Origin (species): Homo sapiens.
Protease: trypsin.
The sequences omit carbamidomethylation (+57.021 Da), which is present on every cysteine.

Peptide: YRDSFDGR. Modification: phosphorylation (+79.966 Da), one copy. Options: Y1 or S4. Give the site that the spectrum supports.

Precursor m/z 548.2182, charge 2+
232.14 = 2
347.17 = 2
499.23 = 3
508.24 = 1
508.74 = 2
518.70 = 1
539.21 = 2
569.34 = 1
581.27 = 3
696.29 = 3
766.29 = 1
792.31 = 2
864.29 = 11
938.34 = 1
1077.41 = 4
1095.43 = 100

Y1 accounts for y5 at 581.27 and y6 at 696.29, which S4 cannot do. Assigned site Y1: Y[Phospho]RDSFDGR.

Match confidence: secure
Matched peaks:
347.17 y3
499.23 precursor-H3PO4 2+
539.21 precursor-H2O 2+
581.27 y5
696.29 y6
864.29 b6
1095.43 precursor